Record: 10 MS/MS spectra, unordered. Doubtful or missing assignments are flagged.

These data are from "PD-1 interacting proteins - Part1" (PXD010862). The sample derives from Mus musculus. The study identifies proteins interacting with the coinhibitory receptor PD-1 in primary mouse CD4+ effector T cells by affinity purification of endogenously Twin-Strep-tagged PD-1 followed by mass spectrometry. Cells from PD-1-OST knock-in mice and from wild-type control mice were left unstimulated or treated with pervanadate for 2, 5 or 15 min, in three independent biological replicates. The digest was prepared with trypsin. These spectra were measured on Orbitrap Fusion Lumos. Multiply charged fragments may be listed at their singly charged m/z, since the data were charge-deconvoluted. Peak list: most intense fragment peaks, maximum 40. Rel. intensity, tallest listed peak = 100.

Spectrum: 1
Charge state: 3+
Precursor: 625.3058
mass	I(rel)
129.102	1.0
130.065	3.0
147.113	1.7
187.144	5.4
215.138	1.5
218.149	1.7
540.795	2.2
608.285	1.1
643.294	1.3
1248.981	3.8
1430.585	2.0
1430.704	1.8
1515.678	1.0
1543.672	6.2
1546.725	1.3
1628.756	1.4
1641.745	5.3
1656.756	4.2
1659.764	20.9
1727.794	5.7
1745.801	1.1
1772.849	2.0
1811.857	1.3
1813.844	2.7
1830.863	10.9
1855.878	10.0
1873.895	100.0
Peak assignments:
y1 +K	147.113
y2 +A	218.149
y13	1659.764
y14 +L	1772.849
b2 +TL	215.138
b11	1430.585
b12 +L	1543.672
b13 +I	1656.756
b14 +A	1727.794
y1-H2O	129.102
y13-H2O	1641.745
a2	187.144
a12	1515.678
a13	1628.756
precursor	1873.895
Possible identities:
  TLNDMRQEYEQLIAK with a sodium ion in place of a proton (+21.982 Da); the site is not settled, tentative
Neutral mass: 1872.896 Da

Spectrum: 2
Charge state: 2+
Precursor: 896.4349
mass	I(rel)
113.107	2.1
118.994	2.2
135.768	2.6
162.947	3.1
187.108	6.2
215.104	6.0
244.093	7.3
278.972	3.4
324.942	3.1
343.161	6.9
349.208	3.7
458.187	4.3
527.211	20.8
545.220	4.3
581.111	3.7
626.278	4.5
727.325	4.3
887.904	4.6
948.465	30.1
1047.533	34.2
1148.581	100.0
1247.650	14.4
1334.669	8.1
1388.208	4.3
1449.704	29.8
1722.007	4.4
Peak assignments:
y3 +TTK	349.208
y8	948.465
y9 +V	1047.533
y10 +T	1148.581
y11 +V	1247.650
y12 +S	1334.669
y13 +D	1449.704
b2 +DV	215.104
b3 +Q	343.161
b4 +D	458.187
b5 +S	545.220
b5-H2O	527.211
b6-H2O	626.278
b7-H2O	727.325
a2	187.108
internal QD	244.093
Possible identities:
  DVQDSVTVS[+27.9949]NEIQTTK, fair
Neutral mass: 1790.855 Da

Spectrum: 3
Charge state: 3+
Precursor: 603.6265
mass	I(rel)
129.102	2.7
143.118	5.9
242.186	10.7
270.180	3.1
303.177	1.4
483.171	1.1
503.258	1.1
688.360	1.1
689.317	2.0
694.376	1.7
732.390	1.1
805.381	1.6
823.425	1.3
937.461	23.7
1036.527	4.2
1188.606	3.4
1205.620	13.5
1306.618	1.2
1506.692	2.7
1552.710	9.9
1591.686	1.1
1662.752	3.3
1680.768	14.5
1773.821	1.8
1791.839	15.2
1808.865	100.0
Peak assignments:
y2 +QR	303.177
y4 +AE	503.258
y14	1552.710
y15 +Q	1680.768
b12	1306.618
b14 +AE	1506.692
y15-H2O	1662.752
precursor	1808.865
Possible identities:
  KQC[+57.0215]ANLQAAIADAEQR, carrying a sodium ion in place of a proton (+21.982 Da) at an undetermined site, tentative
Neutral mass: 1807.858 Da

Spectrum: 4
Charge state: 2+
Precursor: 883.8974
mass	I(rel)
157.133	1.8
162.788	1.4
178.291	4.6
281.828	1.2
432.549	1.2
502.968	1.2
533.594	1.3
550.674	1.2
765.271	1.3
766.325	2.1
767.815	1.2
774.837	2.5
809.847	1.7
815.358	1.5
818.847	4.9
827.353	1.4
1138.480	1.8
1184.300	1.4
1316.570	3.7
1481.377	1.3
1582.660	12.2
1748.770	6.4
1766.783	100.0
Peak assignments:
y7	815.358
y10 +DHA	1138.480
y14	1582.660
b12	1316.570
b14^2 +MT	774.837
b14-NH3^2	766.325
a2	157.133
precursor	1766.783
Possible identities:
  AISDELDHALNDMTSI plus a sodium ion in place of a proton (+21.982 Da), site not determined, tentative
Neutral mass: 1765.780 Da

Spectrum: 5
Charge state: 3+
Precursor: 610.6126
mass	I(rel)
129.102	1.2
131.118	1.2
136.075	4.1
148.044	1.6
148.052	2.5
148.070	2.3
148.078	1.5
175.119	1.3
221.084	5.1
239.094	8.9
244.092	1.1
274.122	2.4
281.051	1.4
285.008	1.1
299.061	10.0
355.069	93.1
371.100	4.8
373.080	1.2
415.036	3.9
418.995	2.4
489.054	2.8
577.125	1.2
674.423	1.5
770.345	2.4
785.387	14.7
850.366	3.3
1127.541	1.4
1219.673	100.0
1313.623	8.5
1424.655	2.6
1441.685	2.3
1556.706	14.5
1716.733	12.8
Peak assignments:
y1 +R	175.119
y7	785.387
y10 +DNL	1127.541
y11 +W	1313.623
y12 +Q	1441.685
y13 +D	1556.706
y14 +C[+57.0215]	1716.733
b2 +IC[+57.0215]	274.122
y12-NH3	1424.655
y13-NH3^2	770.345
y14-NH3^2	850.366
Possible identities:
  IC[+57.0215]DQWDNLGSLTHS[+27.9949]R, speculative
  IC[+57.0215]DQWDNLGS[+27.9949]LTHSR, speculative
  IC[+57.0215]DQWDNLGSLT[+27.9949]HSR, speculative
Neutral mass: 1828.816 Da

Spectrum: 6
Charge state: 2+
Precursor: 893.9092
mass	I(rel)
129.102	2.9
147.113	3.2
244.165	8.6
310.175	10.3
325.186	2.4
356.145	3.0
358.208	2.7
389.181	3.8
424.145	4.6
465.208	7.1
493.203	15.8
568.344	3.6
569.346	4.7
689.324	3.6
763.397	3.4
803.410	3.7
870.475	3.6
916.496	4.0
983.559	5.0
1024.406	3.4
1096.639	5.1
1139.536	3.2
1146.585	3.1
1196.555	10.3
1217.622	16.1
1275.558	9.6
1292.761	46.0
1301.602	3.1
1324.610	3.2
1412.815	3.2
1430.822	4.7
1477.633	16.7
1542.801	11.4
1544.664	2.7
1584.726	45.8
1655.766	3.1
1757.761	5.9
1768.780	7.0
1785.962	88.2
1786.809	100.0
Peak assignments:
y1 +K	147.113
y2 +Y	310.175
y7	763.397
y11	1139.536
y12 +G	1196.555
y13 +Q	1324.610
y15 +PY	1584.726
y16 +A	1655.766
b10	1024.406
b15	1477.633
y1-H2O	129.102
precursor	1786.809
internal PYQ	389.181
Possible identities:
  MAPYQGPDAAPGALDYK with a sodium ion in place of a proton (+21.982 Da) (unlocalised), good
Neutral mass: 1785.804 Da

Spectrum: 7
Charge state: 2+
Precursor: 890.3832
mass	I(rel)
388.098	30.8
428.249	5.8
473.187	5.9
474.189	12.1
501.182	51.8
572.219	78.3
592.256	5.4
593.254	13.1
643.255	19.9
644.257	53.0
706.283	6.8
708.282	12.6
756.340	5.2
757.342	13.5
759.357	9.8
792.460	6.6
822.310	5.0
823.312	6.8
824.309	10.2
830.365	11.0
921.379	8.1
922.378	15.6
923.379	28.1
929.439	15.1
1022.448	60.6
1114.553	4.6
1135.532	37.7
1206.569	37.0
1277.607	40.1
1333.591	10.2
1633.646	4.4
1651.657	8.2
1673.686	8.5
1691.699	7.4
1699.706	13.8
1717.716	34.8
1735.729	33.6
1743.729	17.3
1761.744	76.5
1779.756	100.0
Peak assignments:
y7	792.460
y12	1333.591
b15	1633.646
precursor	1779.756
Possible identities:
  ETTDTDTADQVIASFK with a calcium ion in place of two protons (+37.947 Da); the site is not settled, tentative
Neutral mass: 1778.752 Da

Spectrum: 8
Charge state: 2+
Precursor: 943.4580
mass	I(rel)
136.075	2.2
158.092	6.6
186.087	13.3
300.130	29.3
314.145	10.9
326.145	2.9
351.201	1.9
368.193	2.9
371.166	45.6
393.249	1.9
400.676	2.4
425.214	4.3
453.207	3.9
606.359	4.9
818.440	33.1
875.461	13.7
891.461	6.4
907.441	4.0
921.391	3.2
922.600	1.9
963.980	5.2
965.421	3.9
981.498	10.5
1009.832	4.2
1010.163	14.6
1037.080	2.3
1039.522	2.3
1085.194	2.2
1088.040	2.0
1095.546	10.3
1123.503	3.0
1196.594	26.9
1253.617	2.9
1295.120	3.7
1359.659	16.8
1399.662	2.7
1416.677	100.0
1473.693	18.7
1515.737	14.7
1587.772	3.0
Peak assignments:
y3 +VFK	393.249
y5 +NV	606.359
y7 +PD	818.440
y8 +Y	981.498
y9 +N	1095.546
y10 +T	1196.594
y11 +Y	1359.659
y12 +G	1416.677
y13 +V	1515.737
b2 +[+57.0215]-GA	186.087
b3 +N	300.130
b4 +A	371.166
y12-NH3	1399.662
b5-NH3	453.207
a2	158.092
Y immonium	136.075
Possible identities:
  [+57.0215]-GANAVGYTNYPDNVVFK, fair
Neutral mass: 1884.901 Da

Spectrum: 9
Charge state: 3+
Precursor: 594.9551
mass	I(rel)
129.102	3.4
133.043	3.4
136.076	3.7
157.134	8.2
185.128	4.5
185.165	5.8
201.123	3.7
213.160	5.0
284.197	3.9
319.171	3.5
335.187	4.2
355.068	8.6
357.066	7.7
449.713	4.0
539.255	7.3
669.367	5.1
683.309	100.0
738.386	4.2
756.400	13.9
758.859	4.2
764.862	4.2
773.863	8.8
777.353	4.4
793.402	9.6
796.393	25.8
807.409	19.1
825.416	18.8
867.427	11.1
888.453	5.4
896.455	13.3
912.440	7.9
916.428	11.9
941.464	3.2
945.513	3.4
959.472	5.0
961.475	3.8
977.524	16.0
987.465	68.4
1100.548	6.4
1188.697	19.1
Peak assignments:
y3 +GSR	319.171
y5 +GY	539.255
y7 +SG	683.309
y8 +I	796.393
y9 +A	867.427
b7	669.367
b7^2	335.187
b8 +S	756.400
b9 +C[+57.0215]	916.428
b10 +A	987.465
b11 +I	1100.548
b8-H2O	738.386
b9-H2O^2	449.713
a10	959.472
internal AI-CO	157.134
internal AI	185.128
internal IS	201.123
C(cam) immonium	133.043
Y immonium	136.076
Possible identities:
  RIS[+27.9949]IGGGSC[+57.0215]AISGGYGSR, speculative
  [+27.9949]-RISIGGGSC[+57.0215]AISGGYGSR, speculative
Neutral mass: 1781.843 Da

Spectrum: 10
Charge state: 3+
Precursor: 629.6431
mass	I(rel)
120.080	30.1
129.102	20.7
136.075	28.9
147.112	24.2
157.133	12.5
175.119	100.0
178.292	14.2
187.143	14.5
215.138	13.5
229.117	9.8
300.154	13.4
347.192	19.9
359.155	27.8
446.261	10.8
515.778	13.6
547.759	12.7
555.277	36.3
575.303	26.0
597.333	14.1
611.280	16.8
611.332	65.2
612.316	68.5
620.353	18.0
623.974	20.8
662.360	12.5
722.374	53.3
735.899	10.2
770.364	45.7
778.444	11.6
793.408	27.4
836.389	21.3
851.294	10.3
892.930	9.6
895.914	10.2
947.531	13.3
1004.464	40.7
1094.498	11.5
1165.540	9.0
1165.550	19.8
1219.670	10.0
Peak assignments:
y1 +K	147.112
y3 +AE	347.192
y4 +V	446.261
y5 +E	575.303
y6 +F	722.374
y7 +A	793.408
y9 +NN[-17.0265]	1004.464
b3 +KDD	359.155
b5 +PV	555.277
b7 +TN	770.364
b10^2 +LNN[-17.0265]	547.759
b11 +A	1165.550
y1-H2O	129.102
internal EV	229.117
internal EVA	300.154
F immonium	120.080
Possible identities:
  KDDPVTNLNN[-17.0265]AFEVAEK, speculative
  KDDPVTNLN[-17.0265]NAFEVAEK, speculative
Neutral mass: 1885.907 Da